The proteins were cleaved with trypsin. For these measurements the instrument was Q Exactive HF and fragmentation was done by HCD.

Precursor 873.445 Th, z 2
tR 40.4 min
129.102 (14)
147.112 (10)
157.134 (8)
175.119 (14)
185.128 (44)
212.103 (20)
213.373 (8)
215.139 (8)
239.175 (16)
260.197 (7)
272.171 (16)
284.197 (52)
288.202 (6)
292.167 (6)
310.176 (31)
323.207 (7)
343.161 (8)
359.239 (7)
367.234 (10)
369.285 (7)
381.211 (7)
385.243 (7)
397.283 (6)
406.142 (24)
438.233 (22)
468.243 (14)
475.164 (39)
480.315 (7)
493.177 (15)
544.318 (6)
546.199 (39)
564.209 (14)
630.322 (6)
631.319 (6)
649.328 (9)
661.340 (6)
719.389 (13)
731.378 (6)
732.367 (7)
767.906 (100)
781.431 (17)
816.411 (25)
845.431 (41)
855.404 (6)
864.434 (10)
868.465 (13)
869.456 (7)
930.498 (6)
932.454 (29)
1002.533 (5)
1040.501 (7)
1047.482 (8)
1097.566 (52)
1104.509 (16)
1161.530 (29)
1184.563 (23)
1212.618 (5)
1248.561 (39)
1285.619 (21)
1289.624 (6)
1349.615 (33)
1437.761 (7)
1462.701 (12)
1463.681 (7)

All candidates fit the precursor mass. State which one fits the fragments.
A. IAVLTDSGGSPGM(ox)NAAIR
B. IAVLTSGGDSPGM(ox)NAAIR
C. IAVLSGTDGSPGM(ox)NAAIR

B fits best.

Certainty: very strong, 98%
Peak identities: a2 at 157.134, y1 at 175.119, b2 at 185.128, b3 at 284.197, y2 at 288.202, y3 at 359.239, a4 at 369.285, internal AVLT at 385.243, b4 at 397.283, b5-18 at 480.315, y5 at 544.318, y8-64 at 781.431, y8 at 845.431, precursor-18^2+ at 864.434, y9-64 at 868.465, y9 at 932.454, y10 at 1047.482, y11 at 1104.509, y12 at 1161.530, b13-18 at 1184.563, y13 at 1248.561, y14-64 at 1285.619, y14 at 1349.615, y15 at 1462.701